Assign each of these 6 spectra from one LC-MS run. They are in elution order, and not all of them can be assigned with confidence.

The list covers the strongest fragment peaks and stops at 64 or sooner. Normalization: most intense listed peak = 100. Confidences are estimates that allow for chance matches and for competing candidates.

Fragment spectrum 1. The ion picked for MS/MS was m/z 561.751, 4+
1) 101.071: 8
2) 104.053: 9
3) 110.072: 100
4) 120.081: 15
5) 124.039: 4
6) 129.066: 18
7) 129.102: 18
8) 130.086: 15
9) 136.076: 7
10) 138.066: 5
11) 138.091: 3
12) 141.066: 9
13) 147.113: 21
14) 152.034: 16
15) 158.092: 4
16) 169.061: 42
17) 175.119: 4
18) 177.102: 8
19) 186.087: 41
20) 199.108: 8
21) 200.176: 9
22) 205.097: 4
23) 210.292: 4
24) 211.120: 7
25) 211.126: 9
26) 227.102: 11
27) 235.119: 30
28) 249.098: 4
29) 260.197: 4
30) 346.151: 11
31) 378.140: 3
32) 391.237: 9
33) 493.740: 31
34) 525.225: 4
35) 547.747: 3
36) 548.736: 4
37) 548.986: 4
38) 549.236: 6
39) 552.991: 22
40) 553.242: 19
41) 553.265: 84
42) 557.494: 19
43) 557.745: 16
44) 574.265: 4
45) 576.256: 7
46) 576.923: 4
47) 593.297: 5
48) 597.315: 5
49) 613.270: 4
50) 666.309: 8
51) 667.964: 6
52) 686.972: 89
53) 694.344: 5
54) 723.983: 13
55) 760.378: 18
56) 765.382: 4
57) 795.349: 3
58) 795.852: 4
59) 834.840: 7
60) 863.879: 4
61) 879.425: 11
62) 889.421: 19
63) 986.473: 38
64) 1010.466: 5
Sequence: GQGFQHEEPSHMNATSDMLK
Estimated confidence: 99%
Close rivals: none close
Assigned peaks:
1) 101.071: 8 [Q immonium]
2) 104.053: 9 [M immonium]
3) 110.072: 100 [H immonium]
4) 120.081: 15 [F immonium]
5) 124.039: 4 [?]
6) 129.066: 18 [?]
7) 129.102: 18 [y1-H2O]
8) 130.086: 15 [y1-NH3]
9) 136.076: 7 [?]
10) 138.066: 5 [?]
11) 138.091: 3 [?]
12) 141.066: 9 [?]
13) 147.113: 21 [y1]
14) 152.034: 16 [?]
15) 158.092: 4 [a2]
16) 169.061: 42 [b2-NH3]
17) 175.119: 4 [?]
18) 177.102: 8 [internal GF-CO]
19) 186.087: 41 [b2]
20) 199.108: 8 [internal EP-CO]
21) 200.176: 9 [?]
22) 205.097: 4 [internal GF]
23) 210.292: 4 [?]
24) 211.120: 7 [?]
25) 211.126: 9 [?]
26) 227.102: 11 [internal EP]
27) 235.119: 30 [?]
28) 249.098: 4 [?]
29) 260.197: 4 [y2]
30) 346.151: 11 [?]
31) 378.140: 3 [?]
32) 391.237: 9 [y3]
33) 493.740: 31 [?]
34) 525.225: 4 [?]
35) 547.747: 3 [?]
36) 548.736: 4 [?]
37) 548.986: 4 [?]
38) 549.236: 6 [b10^2]
39) 552.991: 22 [?]
40) 553.242: 19 [?]
41) 553.265: 84 [?]
42) 557.494: 19 [p-NH3^4]
43) 557.745: 16 [p-NH3^4+i]
44) 574.265: 4 [y10^2]
45) 576.256: 7 [y15^3]
46) 576.923: 4 [?]
47) 593.297: 5 [y5]
48) 597.315: 5 [?]
49) 613.270: 4 [?]
50) 666.309: 8 [y12^2]
51) 667.964: 6 [y17^3]
52) 686.972: 89 [y18^3]
53) 694.344: 5 [y6]
54) 723.983: 13 [?]
55) 760.378: 18 [?]
56) 765.382: 4 [y7]
57) 795.349: 3 [y14^2]
58) 795.852: 4 [y14^2+i]
59) 834.840: 7 [?]
60) 863.879: 4 [y15^2]
61) 879.425: 11 [y8]
62) 889.421: 19 [?]
63) 986.473: 38 [?]
64) 1010.466: 5 [y9]

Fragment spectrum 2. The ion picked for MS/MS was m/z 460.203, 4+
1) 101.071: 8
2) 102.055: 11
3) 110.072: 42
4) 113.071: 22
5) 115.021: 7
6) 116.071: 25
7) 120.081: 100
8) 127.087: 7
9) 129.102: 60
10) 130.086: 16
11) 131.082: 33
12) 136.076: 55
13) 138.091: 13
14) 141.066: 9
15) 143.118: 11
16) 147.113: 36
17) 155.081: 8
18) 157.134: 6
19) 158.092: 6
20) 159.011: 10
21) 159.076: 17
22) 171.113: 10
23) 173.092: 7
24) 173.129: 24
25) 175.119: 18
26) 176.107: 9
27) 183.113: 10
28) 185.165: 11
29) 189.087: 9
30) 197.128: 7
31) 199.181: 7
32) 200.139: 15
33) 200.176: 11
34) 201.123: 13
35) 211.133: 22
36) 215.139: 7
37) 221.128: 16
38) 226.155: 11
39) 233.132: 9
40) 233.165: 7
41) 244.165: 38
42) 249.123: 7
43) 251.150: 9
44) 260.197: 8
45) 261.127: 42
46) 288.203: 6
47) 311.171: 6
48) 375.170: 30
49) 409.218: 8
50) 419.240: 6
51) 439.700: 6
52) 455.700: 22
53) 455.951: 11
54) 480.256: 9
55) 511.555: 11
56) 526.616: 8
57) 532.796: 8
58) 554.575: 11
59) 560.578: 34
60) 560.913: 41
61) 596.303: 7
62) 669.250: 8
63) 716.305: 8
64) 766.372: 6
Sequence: GTFTMHM[Oxidation]DHYEEVPK
Estimated confidence: 45%
Close rivals: GTFTM[Oxidation]HMDHYEEVPK (45%)
Assigned peaks (top candidate):
1) 101.071: 8 [?]
2) 102.055: 11 [E immonium]
3) 110.072: 42 [H immonium]
4) 113.071: 22 [?]
5) 115.021: 7 [?]
6) 116.071: 25 [?]
7) 120.081: 100 [F immonium]
8) 127.087: 7 [?]
9) 129.102: 60 [y1-H2O]
10) 130.086: 16 [y1-NH3]
11) 131.082: 33 [a2]
12) 136.076: 55 [Y immonium]
13) 138.091: 13 [?]
14) 141.066: 9 [b2-H2O]
15) 143.118: 11 [?]
16) 147.113: 36 [y1]
17) 155.081: 8 [?]
18) 157.134: 6 [?]
19) 158.092: 6 [?]
20) 159.011: 10 [?]
21) 159.076: 17 [b2]
22) 171.113: 10 [?]
23) 173.092: 7 [?]
24) 173.129: 24 [?]
25) 175.119: 18 [?]
26) 176.107: 9 [?]
27) 183.113: 10 [?]
28) 185.165: 11 [?]
29) 189.087: 9 [?]
30) 197.128: 7 [internal VP]
31) 199.181: 7 [?]
32) 200.139: 15 [?]
33) 200.176: 11 [?]
34) 201.123: 13 [?]
35) 211.133: 22 [?]
36) 215.139: 7 [?]
37) 221.128: 16 [internal TF-CO]
38) 226.155: 11 [y2-H2O]
39) 233.132: 9 [?]
40) 233.165: 7 [?]
41) 244.165: 38 [y2]
42) 249.123: 7 [internal TF]
43) 251.150: 9 [?]
44) 260.197: 8 [?]
45) 261.127: 42 [?]
46) 288.203: 6 [?]
47) 311.171: 6 [?]
48) 375.170: 30 [?]
49) 409.218: 8 [?]
50) 419.240: 6 [?]
51) 439.700: 6 [?]
52) 455.700: 22 [p-H2O^4]
53) 455.951: 11 [p-NH3^4]
54) 480.256: 9 [?]
55) 511.555: 11 [y12^3]
56) 526.616: 8 [?]
57) 532.796: 8 [?]
58) 554.575: 11 [?]
59) 560.578: 34 [y13^3]
60) 560.913: 41 [y13^3+i]
61) 596.303: 7 [?]
62) 669.250: 8 [?]
63) 716.305: 8 [y11^2]
64) 766.372: 6 [?]

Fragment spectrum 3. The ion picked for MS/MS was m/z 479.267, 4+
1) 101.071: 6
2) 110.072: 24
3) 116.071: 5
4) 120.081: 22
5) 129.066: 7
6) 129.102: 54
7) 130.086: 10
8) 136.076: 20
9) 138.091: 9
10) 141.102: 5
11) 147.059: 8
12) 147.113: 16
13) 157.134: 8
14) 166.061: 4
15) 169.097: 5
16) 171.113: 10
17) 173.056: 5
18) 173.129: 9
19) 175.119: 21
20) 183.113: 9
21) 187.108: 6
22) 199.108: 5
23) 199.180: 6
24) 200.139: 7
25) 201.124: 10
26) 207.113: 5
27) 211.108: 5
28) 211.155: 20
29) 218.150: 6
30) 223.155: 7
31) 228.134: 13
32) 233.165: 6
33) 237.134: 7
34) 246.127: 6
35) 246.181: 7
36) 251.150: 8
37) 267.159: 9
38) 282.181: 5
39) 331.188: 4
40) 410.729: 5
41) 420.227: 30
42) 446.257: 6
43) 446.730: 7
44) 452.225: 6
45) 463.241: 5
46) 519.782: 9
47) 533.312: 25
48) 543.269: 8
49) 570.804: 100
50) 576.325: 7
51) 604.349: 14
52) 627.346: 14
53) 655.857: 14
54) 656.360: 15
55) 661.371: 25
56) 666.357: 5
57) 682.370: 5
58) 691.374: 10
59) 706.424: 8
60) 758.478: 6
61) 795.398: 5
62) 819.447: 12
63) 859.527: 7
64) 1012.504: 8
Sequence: KGSLATVRPDDLGAIC[+71.0371]VK
Estimated confidence: 90%
Close rivals: none close
Assigned peaks:
1) 101.071: 6 [?]
2) 110.072: 24 [?]
3) 116.071: 5 [?]
4) 120.081: 22 [?]
5) 129.066: 7 [?]
6) 129.102: 54 [y1-H2O]
7) 130.086: 10 [y1-NH3]
8) 136.076: 20 [?]
9) 138.091: 9 [?]
10) 141.102: 5 [?]
11) 147.059: 8 [?]
12) 147.113: 16 [y1]
13) 157.134: 8 [?]
14) 166.061: 4 [?]
15) 169.097: 5 [b2-NH3]
16) 171.113: 10 [?]
17) 173.056: 5 [?]
18) 173.129: 9 [?]
19) 175.119: 21 [?]
20) 183.113: 9 [?]
21) 187.108: 6 [?]
22) 199.108: 5 [?]
23) 199.180: 6 [?]
24) 200.139: 7 [?]
25) 201.124: 10 [?]
26) 207.113: 5 [?]
27) 211.108: 5 [?]
28) 211.155: 20 [?]
29) 218.150: 6 [?]
30) 223.155: 7 [?]
31) 228.134: 13 [?]
32) 233.165: 6 [?]
33) 237.134: 7 [?]
34) 246.127: 6 [?]
35) 246.181: 7 [y2]
36) 251.150: 8 [?]
37) 267.159: 9 [y4^2]
38) 282.181: 5 [?]
39) 331.188: 4 [y6^2]
40) 410.729: 5 [?]
41) 420.227: 30 [y3]
42) 446.257: 6 [?]
43) 446.730: 7 [?]
44) 452.225: 6 [?]
45) 463.241: 5 [?]
46) 519.782: 9 [?]
47) 533.312: 25 [y4]
48) 543.269: 8 [?]
49) 570.804: 100 [b11^2]
50) 576.325: 7 [?]
51) 604.349: 14 [y5]
52) 627.346: 14 [b12^2]
53) 655.857: 14 [b13^2]
54) 656.360: 15 [b13^2+i]
55) 661.371: 25 [y6]
56) 666.357: 5 [?]
57) 682.370: 5 [b14-H2O^2]
58) 691.374: 10 [b14^2]
59) 706.424: 8 [?]
60) 758.478: 6 [?]
61) 795.398: 5 [?]
62) 819.447: 12 [?]
63) 859.527: 7 [?]
64) 1012.504: 8 [?]

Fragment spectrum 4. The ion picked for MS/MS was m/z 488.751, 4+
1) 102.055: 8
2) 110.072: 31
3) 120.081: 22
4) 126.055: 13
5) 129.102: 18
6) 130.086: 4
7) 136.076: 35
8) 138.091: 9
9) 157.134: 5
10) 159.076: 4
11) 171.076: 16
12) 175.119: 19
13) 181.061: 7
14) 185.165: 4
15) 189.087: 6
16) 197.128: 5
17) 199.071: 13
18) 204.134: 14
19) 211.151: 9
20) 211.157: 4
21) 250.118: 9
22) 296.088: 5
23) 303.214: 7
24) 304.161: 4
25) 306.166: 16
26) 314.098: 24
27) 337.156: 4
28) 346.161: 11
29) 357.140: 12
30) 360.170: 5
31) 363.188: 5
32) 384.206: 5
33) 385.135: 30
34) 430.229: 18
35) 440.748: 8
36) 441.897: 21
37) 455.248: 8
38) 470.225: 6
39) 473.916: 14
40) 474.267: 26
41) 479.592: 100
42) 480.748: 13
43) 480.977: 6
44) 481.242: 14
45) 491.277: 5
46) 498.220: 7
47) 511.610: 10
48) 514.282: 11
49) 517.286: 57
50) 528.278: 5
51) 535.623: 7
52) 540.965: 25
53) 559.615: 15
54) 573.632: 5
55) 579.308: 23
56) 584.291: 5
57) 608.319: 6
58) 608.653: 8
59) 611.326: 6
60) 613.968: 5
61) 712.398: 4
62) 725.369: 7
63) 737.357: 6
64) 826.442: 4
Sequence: ESDAILREEIANHGLER
Estimated confidence: 99%
Close rivals: none close
Assigned peaks:
1) 102.055: 8 [a1]
2) 110.072: 31 [H immonium]
3) 120.081: 22 [?]
4) 126.055: 13 [?]
5) 129.102: 18 [?]
6) 130.086: 4 [?]
7) 136.076: 35 [?]
8) 138.091: 9 [?]
9) 157.134: 5 [?]
10) 159.076: 4 [?]
11) 171.076: 16 [?]
12) 175.119: 19 [y1]
13) 181.061: 7 [?]
14) 185.165: 4 [?]
15) 189.087: 6 [a2]
16) 197.128: 5 [?]
17) 199.071: 13 [b2-H2O]
18) 204.134: 14 [?]
19) 211.151: 9 [?]
20) 211.157: 4 [?]
21) 250.118: 9 [?]
22) 296.088: 5 [?]
23) 303.214: 7 [?]
24) 304.161: 4 [y2]
25) 306.166: 16 [y5^2]
26) 314.098: 24 [b3-H2O]
27) 337.156: 4 [?]
28) 346.161: 11 [?]
29) 357.140: 12 [?]
30) 360.170: 5 [?]
31) 363.188: 5 [y6^2]
32) 384.206: 5 [b7-H2O^2]
33) 385.135: 30 [b4-H2O]
34) 430.229: 18 [?]
35) 440.748: 8 [?]
36) 441.897: 21 [y11^3]
37) 455.248: 8 [y8^2]
38) 470.225: 6 [?]
39) 473.916: 14 [?]
40) 474.267: 26 [y4]
41) 479.592: 100 [y12^3]
42) 480.748: 13 [?]
43) 480.977: 6 [?]
44) 481.242: 14 [?]
45) 491.277: 5 [?]
46) 498.220: 7 [b5-H2O]
47) 511.610: 10 [?]
48) 514.282: 11 [?]
49) 517.286: 57 [y13^3]
50) 528.278: 5 [internal LREE]
51) 535.623: 7 [?]
52) 540.965: 25 [y14^3]
53) 559.615: 15 [?]
54) 573.632: 5 [?]
55) 579.308: 23 [y15^3]
56) 584.291: 5 [y10^2]
57) 608.319: 6 [y16^3]
58) 608.653: 8 [y16^3+i]
59) 611.326: 6 [y5]
60) 613.968: 5 [?]
61) 712.398: 4 [?]
62) 725.369: 7 [y6]
63) 737.357: 6 [?]
64) 826.442: 4 [?]

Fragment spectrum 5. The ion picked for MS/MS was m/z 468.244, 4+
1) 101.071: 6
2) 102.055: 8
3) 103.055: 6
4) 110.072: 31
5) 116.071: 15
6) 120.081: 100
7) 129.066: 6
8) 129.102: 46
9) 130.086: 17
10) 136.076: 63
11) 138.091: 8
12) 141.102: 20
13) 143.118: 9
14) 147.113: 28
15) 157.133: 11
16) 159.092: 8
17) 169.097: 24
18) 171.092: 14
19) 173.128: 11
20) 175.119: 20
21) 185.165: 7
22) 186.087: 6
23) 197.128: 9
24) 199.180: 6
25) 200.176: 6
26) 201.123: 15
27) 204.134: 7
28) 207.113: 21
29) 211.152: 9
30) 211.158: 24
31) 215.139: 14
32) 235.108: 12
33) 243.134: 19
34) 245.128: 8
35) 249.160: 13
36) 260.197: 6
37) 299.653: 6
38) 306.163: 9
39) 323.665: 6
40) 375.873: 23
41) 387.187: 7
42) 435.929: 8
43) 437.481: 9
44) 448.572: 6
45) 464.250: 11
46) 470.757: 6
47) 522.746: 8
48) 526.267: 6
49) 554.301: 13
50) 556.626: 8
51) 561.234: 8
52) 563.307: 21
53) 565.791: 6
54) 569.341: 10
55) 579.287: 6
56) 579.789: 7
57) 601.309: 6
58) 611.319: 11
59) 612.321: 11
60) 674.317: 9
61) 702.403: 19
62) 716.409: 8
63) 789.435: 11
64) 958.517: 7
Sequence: TGIDC[+71.0371]LAPALGSVHGPYK
Estimated confidence: 85%
Close rivals: none close
Assigned peaks:
1) 101.071: 6 [?]
2) 102.055: 8 [?]
3) 103.055: 6 [?]
4) 110.072: 31 [H immonium]
5) 116.071: 15 [?]
6) 120.081: 100 [?]
7) 129.066: 6 [?]
8) 129.102: 46 [y1-H2O]
9) 130.086: 17 [y1-NH3]
10) 136.076: 63 [Y immonium]
11) 138.091: 8 [?]
12) 141.102: 20 [?]
13) 143.118: 9 [?]
14) 147.113: 28 [y1]
15) 157.133: 11 [?]
16) 159.092: 8 [?]
17) 169.097: 24 [?]
18) 171.092: 14 [?]
19) 173.128: 11 [?]
20) 175.119: 20 [?]
21) 185.165: 7 [?]
22) 186.087: 6 [?]
23) 197.128: 9 [?]
24) 199.180: 6 [?]
25) 200.176: 6 [?]
26) 201.123: 15 [?]
27) 204.134: 7 [?]
28) 207.113: 21 [?]
29) 211.152: 9 [?]
30) 211.158: 24 [?]
31) 215.139: 14 [?]
32) 235.108: 12 [?]
33) 243.134: 19 [?]
34) 245.128: 8 [?]
35) 249.160: 13 [?]
36) 260.197: 6 [?]
37) 299.653: 6 [?]
38) 306.163: 9 [?]
39) 323.665: 6 [?]
40) 375.873: 23 [y11^3]
41) 387.187: 7 [b4]
42) 435.929: 8 [?]
43) 437.481: 9 [?]
44) 448.572: 6 [?]
45) 464.250: 11 [y4]
46) 470.757: 6 [?]
47) 522.746: 8 [?]
48) 526.267: 6 [?]
49) 554.301: 13 [y11-H2O^2]
50) 556.626: 8 [?]
51) 561.234: 8 [b5]
52) 563.307: 21 [y11^2]
53) 565.791: 6 [?]
54) 569.341: 10 [?]
55) 579.287: 6 [?]
56) 579.789: 7 [?]
57) 601.309: 6 [y5]
58) 611.319: 11 [?]
59) 612.321: 11 [?]
60) 674.317: 9 [b6]
61) 702.403: 19 [?]
62) 716.409: 8 [?]
63) 789.435: 11 [?]
64) 958.517: 7 [?]

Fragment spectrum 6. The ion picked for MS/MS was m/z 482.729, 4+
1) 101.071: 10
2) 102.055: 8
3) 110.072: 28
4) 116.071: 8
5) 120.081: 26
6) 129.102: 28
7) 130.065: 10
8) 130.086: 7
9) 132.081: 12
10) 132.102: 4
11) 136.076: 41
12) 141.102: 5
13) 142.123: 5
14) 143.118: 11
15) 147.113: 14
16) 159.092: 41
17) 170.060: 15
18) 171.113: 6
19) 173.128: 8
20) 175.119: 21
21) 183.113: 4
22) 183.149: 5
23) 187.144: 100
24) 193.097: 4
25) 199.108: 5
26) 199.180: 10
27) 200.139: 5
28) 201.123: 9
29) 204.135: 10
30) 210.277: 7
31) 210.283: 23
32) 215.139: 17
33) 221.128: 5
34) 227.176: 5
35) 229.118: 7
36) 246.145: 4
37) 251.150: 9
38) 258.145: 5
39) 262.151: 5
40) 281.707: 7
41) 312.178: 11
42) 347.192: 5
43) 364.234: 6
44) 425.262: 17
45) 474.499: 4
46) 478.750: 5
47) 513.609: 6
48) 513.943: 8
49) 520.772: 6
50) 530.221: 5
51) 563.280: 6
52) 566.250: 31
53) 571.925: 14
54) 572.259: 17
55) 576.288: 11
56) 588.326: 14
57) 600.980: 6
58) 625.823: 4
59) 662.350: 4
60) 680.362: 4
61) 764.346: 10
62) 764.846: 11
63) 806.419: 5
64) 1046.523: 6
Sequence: TLWGDDGHEESIYLHR
Estimated confidence: 90%
Close rivals: none close
Assigned peaks:
1) 101.071: 10 [?]
2) 102.055: 8 [E immonium]
3) 110.072: 28 [H immonium]
4) 116.071: 8 [?]
5) 120.081: 26 [?]
6) 129.102: 28 [?]
7) 130.065: 10 [?]
8) 130.086: 7 [?]
9) 132.081: 12 [?]
10) 132.102: 4 [?]
11) 136.076: 41 [Y immonium]
12) 141.102: 5 [?]
13) 142.123: 5 [?]
14) 143.118: 11 [?]
15) 147.113: 14 [?]
16) 159.092: 41 [W immonium]
17) 170.060: 15 [?]
18) 171.113: 6 [?]
19) 173.128: 8 [internal SI-CO]
20) 175.119: 21 [y1]
21) 183.113: 4 [internal SI-H2O]
22) 183.149: 5 [?]
23) 187.144: 100 [a2]
24) 193.097: 4 [?]
25) 199.108: 5 [?]
26) 199.180: 10 [?]
27) 200.139: 5 [?]
28) 201.123: 9 [internal SI]
29) 204.135: 10 [?]
30) 210.277: 7 [?]
31) 210.283: 23 [?]
32) 215.139: 17 [b2]
33) 221.128: 5 [?]
34) 227.176: 5 [?]
35) 229.118: 7 [?]
36) 246.145: 4 [?]
37) 251.150: 9 [internal LH]
38) 258.145: 5 [?]
39) 262.151: 5 [?]
40) 281.707: 7 [?]
41) 312.178: 11 [y2]
42) 347.192: 5 [?]
43) 364.234: 6 [?]
44) 425.262: 17 [y3]
45) 474.499: 4 [?]
46) 478.750: 5 [?]
47) 513.609: 6 [?]
48) 513.943: 8 [?]
49) 520.772: 6 [?]
50) 530.221: 5 [?]
51) 563.280: 6 [?]
52) 566.250: 31 [?]
53) 571.925: 14 [y14^3]
54) 572.259: 17 [y14^3+i]
55) 576.288: 11 [?]
56) 588.326: 14 [y4]
57) 600.980: 6 [?]
58) 625.823: 4 [?]
59) 662.350: 4 [?]
60) 680.362: 4 [?]
61) 764.346: 10 [y13^2]
62) 764.846: 11 [y13^2+i]
63) 806.419: 5 [?]
64) 1046.523: 6 [y8]

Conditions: The sample was prepared from Bacillus subtilis subsp. subtilis str. 168. Whole-cell crosslinking mass spectrometry maps protein-protein interactions in Bacillus subtilis. Cells were crosslinked in suspension with the cleavable crosslinker DSSO, lysed, and this dataset covers the cell debris (insoluble) proteome, digested, enriched and fractionated by strong cation exchange and peptide size exclusion chromatography. Interactions were used to validate AlphaFold-Multimer structural models. The sample: strain: 168; material: cell debris (insoluble fraction); treatment: in-cell crosslinking with DSSO; fraction: SCX 13. Digestion of the proteins employed trypsin. The measurements were made on Q Exactive HF.